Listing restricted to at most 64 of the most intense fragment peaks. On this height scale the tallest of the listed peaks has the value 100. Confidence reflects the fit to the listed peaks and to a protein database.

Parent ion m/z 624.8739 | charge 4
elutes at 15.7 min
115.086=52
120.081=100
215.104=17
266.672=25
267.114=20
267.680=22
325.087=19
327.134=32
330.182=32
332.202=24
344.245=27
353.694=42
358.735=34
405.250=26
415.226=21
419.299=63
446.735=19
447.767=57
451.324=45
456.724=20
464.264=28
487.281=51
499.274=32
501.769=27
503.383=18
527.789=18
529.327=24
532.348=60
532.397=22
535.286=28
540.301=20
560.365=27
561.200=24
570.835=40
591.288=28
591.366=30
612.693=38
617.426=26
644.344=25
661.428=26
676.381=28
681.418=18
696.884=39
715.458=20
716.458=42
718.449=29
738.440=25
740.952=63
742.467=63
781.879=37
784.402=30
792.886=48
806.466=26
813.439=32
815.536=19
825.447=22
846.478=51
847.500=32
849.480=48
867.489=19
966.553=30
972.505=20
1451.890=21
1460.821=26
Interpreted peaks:
* 451.324 = y1 +K[TMTpro]
* 267.680 = y2++ +T[Dehydrated]
* 681.418 = y3 +F
* 738.440 = y4 +G
* 532.348 = b2 +[TMTpro]-IN
* 716.458 = b4 +LA
* 815.536 = b5 +V
* 332.202 = y3-H2O++
* 849.480 = y5-NH3
* 617.426 = a3
* 120.081 = immonium F
Top candidate: [TMTpro]-INLAVANTGILVFQGFT[Dehydrated]K[TMTpro]
P(correct): 0.35
Not ruled out: anything else (confidence 0.65)

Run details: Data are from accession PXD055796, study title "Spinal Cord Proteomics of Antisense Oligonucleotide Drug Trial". The sample derives from Homo sapiens. Sample details: run type: fraction series; material: spinal cord tissue; extract: high-pH reversed-phase peptide fraction; fraction: 62. Digestion: trypsin. The mass spectrometer used was Orbitrap Astral, with HCD as the fragmentation method.